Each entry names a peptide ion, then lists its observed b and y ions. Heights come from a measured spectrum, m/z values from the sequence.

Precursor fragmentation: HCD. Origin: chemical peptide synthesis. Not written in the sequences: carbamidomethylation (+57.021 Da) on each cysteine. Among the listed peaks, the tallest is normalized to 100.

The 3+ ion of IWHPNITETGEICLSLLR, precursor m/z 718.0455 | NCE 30
[175.119 14] <y1>
[288.203 9] <y2>
[381.208 7] <b6(2+)>
[381.221 7] <y6(2+)>
[401.287 9] <y3>
[437.230 17] <b3>
[437.763 8] <y7(2+)>
[488.319 48] <y4>
[496.253 3] <b8(2+)>
[546.777 2] <b9(2+)>
[601.403 50] <y5>
[639.809 9] <b11(2+)>
[648.325 7] <b5>
[696.351 3] <b12(2+)>
[761.434 100] <y6>
[862.457 4] <b7>
[874.518 39] <y7>
[991.500 13] <b8>
[1003.560 10] <y8>
[1060.582 20] <y9>
[1092.547 4] <b9>
[1149.569 9] <b10>
[1161.630 9] <y10>
[1278.611 34] <b11>
[1391.695 4] <b12>
[1391.720 4] <y12>

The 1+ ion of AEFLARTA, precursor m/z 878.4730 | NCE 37
[191.103 8] <y2>
[201.087 72] <b2>
[348.155 100] <b3>
[461.239 16] <b4>
[532.277 7] <b5>
[678.393 30] <y6>
[688.378 19] <b6>
[789.425 7] <b7>
[807.436 45] <y7>

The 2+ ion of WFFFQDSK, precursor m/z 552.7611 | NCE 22
[147.113 2] <y1>
[234.145 12] <y2>
[334.155 35] <b2>
[349.172 3] <y3>
[386.187 2] <y6(2+)>
[477.230 6] <y4>
[481.223 5] <b3>
[624.299 19] <y5>
[771.367 100] <y6>
[871.377 4] <b6>
[918.436 29] <y7>
[958.409 2] <b7>

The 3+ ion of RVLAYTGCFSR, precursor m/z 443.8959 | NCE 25
[175.119 6] <y1>
[205.113 2] <y3(2+)>
[256.177 1] <b2>
[262.151 15] <y2>
[285.129 13] <y4(2+)>
[313.639 5] <y5(2+)>
[352.708 9] <b6(2+)>
[364.163 12] <y6(2+)>
[369.261 11] <b3>
[409.219 54] <y3>
[440.298 83] <b4>
[569.250 46] <y4>
[603.361 82] <b5>
[626.271 100] <y5>
[704.409 12] <b6>
[727.319 35] <y6>
[761.430 12] <b7>
[890.383 2] <y7>
[921.461 3] <b8>

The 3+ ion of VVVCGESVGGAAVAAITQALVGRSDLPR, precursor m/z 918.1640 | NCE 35
[175.119 50] <y1>
[199.144 69] <b2>
[272.172 21] <y2>
[298.213 10] <b3>
[385.256 84] <y3>
[784.449 11] <y15(2+)>
[869.502 14] <y17(2+)>
[899.506 8] <y8>
[905.021 6] <y18(2+)>
[933.531 22] <y19(2+)>
[962.042 100] <y20(2+)>
[1011.576 17] <y21(2+)>
[1055.092 44] <y22(2+)>
[1119.614 14] <y23(2+)>
[1148.124 52] <y24(2+)>
[1184.618 7] <b25(2+)>
[1228.140 28] <y25(2+)>
[1277.674 8] <y26(2+)>

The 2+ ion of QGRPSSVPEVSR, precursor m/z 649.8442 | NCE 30
[175.119 71] <y1>
[262.151 6] <y2>
[342.188 48] <b3>
[361.219 40] <y3>
[469.738 5] <b9(2+)>
[557.304 6] <y10(2+)>
[587.315 39] <y5>
[712.374 43] <b7>
[938.469 57] <b9>
[957.500 100] <y9>
[1037.537 6] <b10>
[1124.569 21] <b11>

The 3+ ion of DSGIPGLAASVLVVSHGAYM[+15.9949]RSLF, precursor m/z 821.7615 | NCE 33
[166.086 11] <y1>
[203.066 12] <b2>
[260.088 67] <b3>
[279.170 2] <y2>
[373.172 28] <b4>
[522.303 4] <y4>
[549.263 3] <y9(2+)>
[592.779 3] <y10(2+)>
[642.314 5] <y11(2+)>
[669.339 3] <y5>
[691.848 5] <y12(2+)>
[748.390 7] <y13(2+)>
[797.924 4] <y14(2+)>
[832.402 6] <y6>
[841.440 13] <y15(2+)>
[876.959 20] <y16(2+)>
[903.439 5] <y7>
[912.477 19] <y17(2+)>
[960.461 18] <y8>
[969.019 6] <y18(2+)>
[997.530 17] <y19(2+)>
[1046.056 100] <y20(2+)>
[1097.520 8] <y9>
[1131.109 2] <y22(2+)>
[1184.552 19] <y10>
[1283.620 11] <y11>
[1382.688 10] <y12>
[1495.773 4] <y13>

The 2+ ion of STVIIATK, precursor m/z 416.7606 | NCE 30
[147.113 20] <y1>
[189.087 54] <b2>
[248.160 47] <y2>
[273.186 1] <y5(2+)>
[288.155 9] <b3>
[319.198 63] <y3>
[322.721 1] <y6(2+)>
[373.245 2] <y7(2+)>
[401.239 2] <b4>
[432.282 77] <y4>
[545.366 100] <y5>
[644.434 90] <y6>
[745.482 6] <y7>

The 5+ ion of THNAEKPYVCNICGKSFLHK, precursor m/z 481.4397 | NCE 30
[147.113 40] <y1>
[239.114 50] <b2>
[284.172 23] <y2>
[353.157 11] <b3>
[397.256 9] <y3>
[408.740 17] <y7(2+)>
[424.194 14] <b4>
[471.227 71] <b8(2+)>
[488.755 100] <y8(2+)>
[520.762 52] <b9(2+)>
[545.297 14] <y9(2+)>
[553.237 28] <b5>
[600.777 12] <b10(2+)>
[602.319 28] <y10(2+)>
[631.356 23] <y5>
[657.798 11] <b11(2+)>
[681.331 11] <b6>
[682.334 17] <y11(2+)>
[714.340 9] <b12(2+)>
[976.503 9] <y8>

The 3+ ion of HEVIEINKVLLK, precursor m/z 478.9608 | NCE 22
[147.113 57] <y1>
[260.197 15] <y2>
[267.109 31] <b2>
[300.726 6] <y5(2+)>
[304.656 9] <b5(2+)>
[357.747 22] <y6(2+)>
[361.198 3] <b6(2+)>
[366.177 15] <b3>
[373.281 12] <y3>
[414.289 68] <y7(2+)>
[472.349 33] <y4>
[482.267 5] <b8(2+)>
[531.801 27] <b9(2+)>
[535.353 9] <y9(2+)>
[584.887 56] <y10(2+)>
[588.343 47] <b10(2+)>
[600.444 20] <y5>
[608.304 100] <b5>
[644.885 50] <b11(2+)>
[649.408 74] <y11(2+)>
[714.487 41] <y6>
[721.388 29] <b6>
[827.571 12] <y7>
[835.431 16] <b7>
[956.614 4] <y8>
[963.526 3] <b8>
[1062.594 2] <b9>

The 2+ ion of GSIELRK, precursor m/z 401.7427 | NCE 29
[145.061 12] <b2>
[147.113 6] <y1>
[258.145 2] <b3>
[273.174 2] <y4(2+)>
[303.214 6] <y2>
[328.690 1] <b6(2+)>
[329.716 31] <y5(2+)>
[373.232 17] <y6(2+)>
[387.187 2] <b4>
[416.298 41] <y3>
[545.341 100] <y4>
[656.373 3] <b6>
[658.425 30] <y5>
[745.457 1] <y6>